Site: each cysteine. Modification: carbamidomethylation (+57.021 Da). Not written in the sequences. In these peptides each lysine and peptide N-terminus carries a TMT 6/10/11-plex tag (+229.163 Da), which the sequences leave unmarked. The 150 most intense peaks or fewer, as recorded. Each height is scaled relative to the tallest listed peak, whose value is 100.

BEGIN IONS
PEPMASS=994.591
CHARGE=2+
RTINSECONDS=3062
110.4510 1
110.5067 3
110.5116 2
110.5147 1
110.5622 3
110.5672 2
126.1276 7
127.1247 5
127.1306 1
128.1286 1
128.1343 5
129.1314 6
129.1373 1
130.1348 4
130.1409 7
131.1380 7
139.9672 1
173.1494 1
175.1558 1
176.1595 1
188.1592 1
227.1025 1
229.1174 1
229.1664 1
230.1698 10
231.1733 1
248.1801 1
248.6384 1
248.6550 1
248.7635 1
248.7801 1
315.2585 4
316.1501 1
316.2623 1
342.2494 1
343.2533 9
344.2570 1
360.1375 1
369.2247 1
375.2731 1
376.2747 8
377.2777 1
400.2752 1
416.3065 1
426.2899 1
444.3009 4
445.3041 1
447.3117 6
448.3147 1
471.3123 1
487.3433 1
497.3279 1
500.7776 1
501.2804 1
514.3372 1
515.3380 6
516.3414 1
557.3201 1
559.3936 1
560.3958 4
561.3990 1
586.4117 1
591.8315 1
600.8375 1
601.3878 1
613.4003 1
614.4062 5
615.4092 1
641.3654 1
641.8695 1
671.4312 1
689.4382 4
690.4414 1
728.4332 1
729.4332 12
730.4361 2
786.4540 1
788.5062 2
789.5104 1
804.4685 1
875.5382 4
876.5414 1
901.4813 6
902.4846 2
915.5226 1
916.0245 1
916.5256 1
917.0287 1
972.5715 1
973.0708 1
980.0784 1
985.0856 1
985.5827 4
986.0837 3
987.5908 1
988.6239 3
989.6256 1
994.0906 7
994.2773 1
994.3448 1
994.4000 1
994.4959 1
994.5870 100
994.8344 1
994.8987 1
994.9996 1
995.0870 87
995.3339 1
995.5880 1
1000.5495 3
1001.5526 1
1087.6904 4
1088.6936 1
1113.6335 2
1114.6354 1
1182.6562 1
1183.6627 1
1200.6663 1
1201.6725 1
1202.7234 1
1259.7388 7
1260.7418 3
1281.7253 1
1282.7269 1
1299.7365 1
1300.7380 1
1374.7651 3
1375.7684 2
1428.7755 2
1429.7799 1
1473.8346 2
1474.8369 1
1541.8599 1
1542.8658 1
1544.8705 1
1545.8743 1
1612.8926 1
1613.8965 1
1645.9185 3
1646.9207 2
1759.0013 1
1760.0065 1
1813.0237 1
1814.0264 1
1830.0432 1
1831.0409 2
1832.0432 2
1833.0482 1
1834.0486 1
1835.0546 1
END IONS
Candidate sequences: {"ITAVDGDVLSVELAK": "99%"}
Modified residues: only the fixed ones | Monoisotopic mass: 1987.1607 Da | Bonds covered: 14 of 14 | From protein: Sec translocon accessory complex subunit YajC (yajC, A0A6P1ZHS1) | Position in protein: 76-90 | Order not shown by the fragments: none
Annotated peaks:
126.1276	reporter ion
127.1247	reporter ion
127.1306	reporter ion
128.1286	reporter ion
128.1343	reporter ion
129.1314	reporter ion
129.1373	reporter ion
130.1348	reporter ion
130.1409	reporter ion
131.1380	reporter ion
229.1174	int(VE)
230.1698	tag ion
231.1733	tag ion 13C
315.2585	a1
316.1501	int(SVE)
316.2623	a1 13C
343.2533	b1
344.2570	b1 13C
376.2747	y1
377.2777	y1 13C
416.3065	a2
426.2899	b2-H2O
444.3009	b2
445.3041	b2 13C
447.3117	y2
448.3147	y2 13C
487.3433	a3
497.3279	b3-H2O
515.3380	b3
516.3414	b3 13C
560.3958	y3
561.3990	y3 13C
586.4117	a4
614.4062	b4
615.4092	b4 13C
671.4312	y4-H2O
689.4382	y4
690.4414	y4 13C
729.4332	b5
730.4361	b5 13C
786.4540	b6
788.5062	y5
789.5104	y5 13C
875.5382	y6
876.5414	y6 13C
901.4813	b7
902.4846	b7 13C
985.5827	prec-H2O^2+
986.0837	prec-H2O^2+ 13C
988.6239	y7
989.6256	y7 13C
994.5870	prec^2+
1000.5495	b8
1001.5526	b8 13C
1087.6904	y8
1088.6936	y8 13C
1113.6335	b9
1114.6354	b9 13C
1182.6562	b10-H2O
1183.6627	b10-H2O 13C
1200.6663	b10
1201.6725	b10 13C
1202.7234	y9
1259.7388	y10
1260.7418	y10 13C
1281.7253	b11-H2O
1282.7269	b11-H2O 13C
1299.7365	b11
1300.7380	b11 13C
1374.7651	y11
1375.7684	y11 13C
1428.7755	b12
1429.7799	b12 13C
1473.8346	y12
1474.8369	y12 13C
1541.8599	b13
1542.8658	b13 13C
1544.8705	y13
1545.8743	y13 13C
1612.8926	b14
1613.8965	b14 13C
1645.9185	y14
1646.9207	y14 13C

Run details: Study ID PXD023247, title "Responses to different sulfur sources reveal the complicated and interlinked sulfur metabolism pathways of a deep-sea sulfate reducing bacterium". The sample was taken from Oceanidesulfovibrio marinus. The sample: run type: fraction series; strain: CS1; material: cells. Cleavage enzyme: trypsin. Instrument used: Q Exactive Plus. Fragmentation used: HCD.